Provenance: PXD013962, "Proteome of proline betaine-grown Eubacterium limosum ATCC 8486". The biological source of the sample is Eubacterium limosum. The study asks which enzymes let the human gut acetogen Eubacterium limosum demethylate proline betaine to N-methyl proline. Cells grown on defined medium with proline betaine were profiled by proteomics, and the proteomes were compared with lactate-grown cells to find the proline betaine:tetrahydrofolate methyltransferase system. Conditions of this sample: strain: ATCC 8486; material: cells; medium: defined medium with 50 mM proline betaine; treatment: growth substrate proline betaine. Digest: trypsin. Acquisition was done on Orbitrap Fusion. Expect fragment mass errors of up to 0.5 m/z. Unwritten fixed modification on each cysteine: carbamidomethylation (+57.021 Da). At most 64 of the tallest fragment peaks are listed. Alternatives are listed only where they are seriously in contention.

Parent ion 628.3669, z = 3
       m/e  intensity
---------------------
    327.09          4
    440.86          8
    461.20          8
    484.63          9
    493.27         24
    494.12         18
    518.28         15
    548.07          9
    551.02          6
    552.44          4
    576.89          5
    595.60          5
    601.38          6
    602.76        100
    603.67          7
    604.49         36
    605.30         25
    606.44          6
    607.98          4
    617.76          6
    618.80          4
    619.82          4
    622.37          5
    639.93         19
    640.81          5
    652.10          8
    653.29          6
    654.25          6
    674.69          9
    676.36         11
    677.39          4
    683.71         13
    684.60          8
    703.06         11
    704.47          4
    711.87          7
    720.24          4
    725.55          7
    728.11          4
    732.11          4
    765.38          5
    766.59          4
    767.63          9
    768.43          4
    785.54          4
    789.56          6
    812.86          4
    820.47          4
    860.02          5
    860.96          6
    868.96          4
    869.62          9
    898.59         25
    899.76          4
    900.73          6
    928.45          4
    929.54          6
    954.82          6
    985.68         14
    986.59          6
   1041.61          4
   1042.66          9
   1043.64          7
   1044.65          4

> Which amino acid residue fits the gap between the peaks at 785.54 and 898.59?
For a gap of 113.05, the match is leucine or isoleucine (L/I), with residue mass 113.08.

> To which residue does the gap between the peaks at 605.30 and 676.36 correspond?
A gap of 71.06 fits alanine (A), residue mass 71.04.

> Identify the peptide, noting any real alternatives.
KLSEILTIPVIASGGAGEK 0.99

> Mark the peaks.
b(11)^2 at 604.49; b(8) at 898.59; y(7) at 605.30; y(11)^2 at 493.27; b(12)^2 at 639.93; y(6) at 518.28; y(11) at 985.68; b(13)^2 at 683.71; b(14)-18^2 at 703.06; y(8) at 676.36; b(13)-18^2 at 674.69; b(10)^2 at 548.07; y(5) at 461.20; y(7) M+1 at 606.44; y(11) M+1 at 986.59; y(9) at 789.56; b(7) at 785.54; y(8) M+1 at 677.39; b(8) M+1 at 899.76

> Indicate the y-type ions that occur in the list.
y5, y6, y7, y8, y9 and y11.

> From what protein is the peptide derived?
Imidazole glycerol phosphate synthase subunit HisF (hisF, A0ABT5US63), residues 190 to 208.